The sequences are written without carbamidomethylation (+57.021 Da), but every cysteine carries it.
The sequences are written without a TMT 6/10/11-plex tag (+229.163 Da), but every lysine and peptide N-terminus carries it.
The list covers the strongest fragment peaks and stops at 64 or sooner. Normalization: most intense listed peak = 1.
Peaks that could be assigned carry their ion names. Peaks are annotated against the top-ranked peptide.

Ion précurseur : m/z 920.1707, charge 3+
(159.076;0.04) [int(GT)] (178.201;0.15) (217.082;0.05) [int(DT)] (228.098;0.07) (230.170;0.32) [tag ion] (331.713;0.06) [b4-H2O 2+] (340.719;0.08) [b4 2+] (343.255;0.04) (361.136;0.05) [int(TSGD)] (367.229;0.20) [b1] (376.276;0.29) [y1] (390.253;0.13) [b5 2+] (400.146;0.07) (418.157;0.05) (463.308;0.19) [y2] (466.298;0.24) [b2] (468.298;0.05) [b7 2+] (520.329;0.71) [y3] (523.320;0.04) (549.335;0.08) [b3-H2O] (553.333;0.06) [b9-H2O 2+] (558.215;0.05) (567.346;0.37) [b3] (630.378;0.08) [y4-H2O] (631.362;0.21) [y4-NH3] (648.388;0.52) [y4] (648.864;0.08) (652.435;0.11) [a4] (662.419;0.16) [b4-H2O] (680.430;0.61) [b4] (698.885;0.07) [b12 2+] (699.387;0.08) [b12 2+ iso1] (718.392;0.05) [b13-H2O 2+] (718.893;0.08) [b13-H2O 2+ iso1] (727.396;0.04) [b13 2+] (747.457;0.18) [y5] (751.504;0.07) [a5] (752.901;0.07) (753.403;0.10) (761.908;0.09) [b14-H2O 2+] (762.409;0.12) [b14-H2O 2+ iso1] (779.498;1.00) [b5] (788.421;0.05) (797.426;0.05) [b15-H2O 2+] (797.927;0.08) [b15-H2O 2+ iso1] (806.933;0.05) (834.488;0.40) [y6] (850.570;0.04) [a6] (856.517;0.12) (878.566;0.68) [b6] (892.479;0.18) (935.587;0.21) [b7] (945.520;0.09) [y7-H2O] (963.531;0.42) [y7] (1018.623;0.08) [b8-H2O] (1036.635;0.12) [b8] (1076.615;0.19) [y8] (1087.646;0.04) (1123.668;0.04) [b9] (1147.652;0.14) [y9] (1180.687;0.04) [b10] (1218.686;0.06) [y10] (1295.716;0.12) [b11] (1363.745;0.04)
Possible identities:
1) HVTIVVGTSGDTGSAAIESVQGSK, probability 99%
Formula: C112[13C]8H202N30[15N]2O41
Error: -0.4 ppm
Cleavages seen: 23 of 23
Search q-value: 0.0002
Source protein: Threonine synthase-like 2 (Thnsl2, Q80W22)
Protein positions: 134-157
Taxon: Mus musculus
Precursor neutral mass: 2757.490 Da
Order not shown by the fragments: none

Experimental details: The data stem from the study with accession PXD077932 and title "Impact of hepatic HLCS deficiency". Sample species: Mus musculus. The proteins had been digested by trypsin. The measurements used Orbitrap Fusion Lumos as the mass spectrometer and HCD for fragmentation.